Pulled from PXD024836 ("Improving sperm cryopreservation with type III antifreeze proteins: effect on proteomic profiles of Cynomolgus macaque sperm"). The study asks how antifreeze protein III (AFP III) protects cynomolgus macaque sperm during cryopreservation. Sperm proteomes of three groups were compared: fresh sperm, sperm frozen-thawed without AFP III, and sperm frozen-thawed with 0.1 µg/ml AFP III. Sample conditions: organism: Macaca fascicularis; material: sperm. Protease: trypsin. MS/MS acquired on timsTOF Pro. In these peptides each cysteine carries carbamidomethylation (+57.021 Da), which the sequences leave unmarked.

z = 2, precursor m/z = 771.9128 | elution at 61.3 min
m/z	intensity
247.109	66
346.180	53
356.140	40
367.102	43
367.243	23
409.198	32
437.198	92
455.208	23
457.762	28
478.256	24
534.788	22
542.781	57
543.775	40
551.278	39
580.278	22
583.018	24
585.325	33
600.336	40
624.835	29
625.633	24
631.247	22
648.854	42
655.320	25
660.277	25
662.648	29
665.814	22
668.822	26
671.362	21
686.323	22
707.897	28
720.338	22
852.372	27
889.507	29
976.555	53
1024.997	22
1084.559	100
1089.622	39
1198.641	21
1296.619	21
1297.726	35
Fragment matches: none
Sequence: no reliable match
Observed mass: 1541.811 Da